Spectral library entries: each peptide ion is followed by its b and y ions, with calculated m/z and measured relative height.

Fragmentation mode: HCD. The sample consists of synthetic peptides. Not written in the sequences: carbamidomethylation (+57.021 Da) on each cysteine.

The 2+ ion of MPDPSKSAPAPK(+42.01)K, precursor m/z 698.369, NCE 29
1264.690 <6> = y12
1249.625 <7> = b12
1167.637 <19> = y11
1079.519 <4> = b11
1052.610 <63> = y10
982.466 <55> = b10
955.557 <11> = y9
868.525 <6> = y8
814.376 <15> = b8
740.430 <29> = y7
656.307 <12> = b6
653.398 <11> = y6
632.848 <91> = y12^2
625.316 <23> = b12^2
584.322 <33> = y11^2
582.361 <34> = y5
528.212 <3> = b5
526.809 <100> = y10^2
485.308 <4> = y4
414.271 <89> = y3
344.127 <45> = b3
317.218 <12> = y2
229.101 <7> = b2
147.113 <16> = y1

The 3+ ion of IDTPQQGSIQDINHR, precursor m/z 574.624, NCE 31
1296.643 <1> = b12
1295.645 <2> = y11
1167.587 <16> = y10
1039.528 <25> = y9
982.506 <8> = y8
895.474 <8> = y7
804.890 <11> = y14^2
782.390 <36> = y6
747.376 <29> = y13^2
740.357 <1> = b7
696.853 <100> = y12^2
654.332 <37> = y5
648.326 <9> = y11^2
584.297 <11> = y10^2
539.305 <21> = y4
520.268 <11> = y9^2
491.757 <3> = y8^2
448.241 <4> = y7^2
427.219 <5> = b4
426.221 <22> = y3
391.699 <7> = y6^2
330.166 <10> = b3
327.670 <3> = y5^2
312.178 <7> = y2
270.156 <4> = y4^2
229.118 <48> = b2
213.614 <1> = y3^2
175.119 <11> = y1

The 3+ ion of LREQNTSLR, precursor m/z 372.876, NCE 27
641.337 <31> = b5
590.326 <11> = y5
527.294 <36> = b4
502.268 <9> = y8^2
476.283 <34> = y4
399.235 <14> = b3
375.235 <100> = y3
371.696 <5> = b6^2
321.172 <2> = b5^2
288.203 <52> = y2
270.192 <13> = b2
264.150 <11> = b4^2
238.645 <3> = y4^2
188.121 <2> = y3^2
175.119 <46> = y1
144.605 <1> = y2^2

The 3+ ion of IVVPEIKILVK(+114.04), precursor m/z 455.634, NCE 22
1053.667 <4> = y8
956.614 <3> = y7
892.587 <6> = b8
827.571 <3> = y6
779.503 <2> = b7
714.487 <4> = y5
626.405 <7> = y10^2
576.871 <82> = y9^2
527.337 <100> = y8^2
473.308 <3> = y3
360.224 <8> = y2
312.228 <15> = b3
261.156 <18> = y1
213.160 <50> = b2

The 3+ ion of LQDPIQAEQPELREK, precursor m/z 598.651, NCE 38
1437.770 <2> = y12
1340.717 <5> = y11
1227.633 <23> = y10
1099.574 <43> = y9
1028.537 <24> = y8
899.495 <23> = y7
895.452 <1> = b8
824.420 <1> = b14^2
776.902 <3> = y13^2
771.436 <100> = y6
766.409 <3> = b7
719.388 <11> = y12^2
695.372 <4> = b6
674.383 <9> = y5
670.862 <3> = y11^2
614.320 <5> = y10^2
567.314 <6> = b5
550.291 <3> = y9^2
545.341 <33> = y4
454.230 <14> = b4
432.257 <9> = y3
386.222 <9> = y6^2
357.177 <14> = b3
276.155 <2> = y2
242.150 <30> = b2
147.113 <6> = y1

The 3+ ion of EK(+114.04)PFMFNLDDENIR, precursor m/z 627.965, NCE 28
1135.538 <4> = y9
1008.461 <22> = b7
988.469 <22> = y8
894.418 <12> = b6
874.427 <32> = y7
761.342 <100> = y6
755.853 <9> = y12^2
747.349 <30> = b5
646.315 <51> = y5
618.790 <2> = b9^2
616.309 <11> = b4
568.273 <3> = y9^2
531.289 <18> = y4
504.734 <4> = b7^2
447.713 <2> = b6^2
437.717 <7> = y7^2
402.246 <10> = y3
372.188 <16> = b2
175.119 <9> = y1

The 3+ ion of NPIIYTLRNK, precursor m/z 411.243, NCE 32
1020.620 <2> = y8
907.536 <15> = y7
794.452 <51> = y6
631.389 <49> = y5
559.340 <2> = y9^2
530.341 <28> = y4
510.814 <8> = y8^2
486.287 <1> = b8^2
454.272 <29> = y7^2
417.257 <12> = y3
397.730 <100> = y6^2
325.187 <6> = b3
316.198 <18> = y5^2
265.674 <3> = y4^2
261.156 <5> = y2
212.103 <4> = b2
147.113 <10> = y1

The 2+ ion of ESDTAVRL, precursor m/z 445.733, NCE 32
761.415 <18> = y7
674.383 <51> = y6
559.356 <57> = y5
458.309 <100> = y4
387.271 <71> = y3
288.203 <33> = y2
280.182 <2> = y5^2
217.082 <12> = b2
132.102 <6> = y1

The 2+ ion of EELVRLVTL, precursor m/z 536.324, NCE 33
942.598 <9> = y8
940.546 <15> = b8
839.499 <52> = b7
813.556 <97> = y7
740.430 <26> = b6
700.472 <62> = y6
627.346 <15> = b5
601.403 <47> = y5
372.177 <7> = b3
370.719 <2> = b6^2
259.092 <37> = b2
233.150 <100> = y2
132.102 <48> = y1